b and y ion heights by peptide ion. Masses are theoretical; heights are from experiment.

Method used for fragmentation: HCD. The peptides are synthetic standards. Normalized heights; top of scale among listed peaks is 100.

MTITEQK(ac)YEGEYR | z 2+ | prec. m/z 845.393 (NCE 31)
```text
175.119 / 18% <y1+>
233.095 / 33% <b2+>
338.182 / 26% <y2+>
346.180 / 4% <b3+>
447.227 / 12% <b4+>
524.246 / 56% <y4+>
653.289 / 40% <y5+>
816.352 / 80% <y6+>
986.458 / 63% <y7+>
1114.516 / 65% <y8+>
1243.559 / 62% <y9+>
1344.607 / 100% <y10+>
1457.691 / 20% <y11+>
```

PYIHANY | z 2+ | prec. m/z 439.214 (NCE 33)
```text
182.081 / 78% <y1+>
256.137 / 100% <b4++>
261.123 / 79% <b2+>
291.655 / 42% <b5++>
296.124 / 19% <y2+>
348.677 / 53% <b6++>
367.161 / 5% <y3+>
374.207 / 28% <b3+>
504.220 / 66% <y4+>
511.266 / 86% <b4+>
582.303 / 39% <b5+>
617.304 / 31% <y5+>
696.346 / 7% <b6+>
780.367 / 35% <y6+>
```

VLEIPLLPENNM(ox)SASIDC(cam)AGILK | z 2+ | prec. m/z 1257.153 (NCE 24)
```text
213.160 / 11% <b2+>
260.197 / 3% <y2+>
342.202 / 47% <b3+>
430.302 / 5% <y4+>
455.286 / 26% <b4+>
501.340 / 2% <y5+>
552.339 / 9% <b5+>
661.370 / 6% <y6+>
665.423 / 58% <b6+>
776.397 / 8% <y7+>
778.507 / 69% <b7+>
868.403 / 24% <y16++>
889.481 / 2% <y8+>
924.945 / 8% <y17++>
976.513 / 7% <y9+>
1030.014 / 100% <y19++>
1047.550 / 2% <y10+>
1086.556 / 14% <y20++>
1134.582 / 3% <y11+>
1151.077 / 1% <y21++>
1281.618 / 2% <y12+>
1395.661 / 2% <y13+>
1509.704 / 2% <y14+>
1735.799 / 82% <y16+>
1848.883 / 6% <y17+>
```

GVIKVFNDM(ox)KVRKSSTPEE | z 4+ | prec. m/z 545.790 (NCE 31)
```text
148.060 / 100% <y1+>
157.097 / 14% <b2+>
270.181 / 5% <b3+>
277.103 / 3% <y2+>
374.156 / 9% <y3+>
398.276 / 2% <b4+>
497.345 / 8% <b5+>
569.319 / 2% <b15+++>
580.817 / 6% <y10++>
603.001 / 34% <b16+++>
624.344 / 2% <b11++>
635.352 / 7% <b17+++>
637.660 / 3% <y16+++>
654.335 / 3% <y11++>
675.354 / 7% <y17+++>
678.366 / 42% <b18+++>
711.848 / 1% <y12++>
768.870 / 5% <y13++>
842.404 / 2% <y14++>
873.483 / 5% <b8+>
891.938 / 4% <y15++>
903.998 / 3% <b16++>
```

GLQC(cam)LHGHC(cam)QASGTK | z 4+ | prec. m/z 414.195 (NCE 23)
```text
171.113 / 16% <b2+>
376.174 / 7% <y7++>
392.214 / 4% <y4+>
452.536 / 18% <y12+++>
463.251 / 4% <y5+>
473.214 / 9% <y9++>
495.222 / 100% <y13+++>
541.743 / 9% <y10++>
598.285 / 9% <y11++>
678.301 / 4% <y12++>
751.340 / 4% <y7+>
```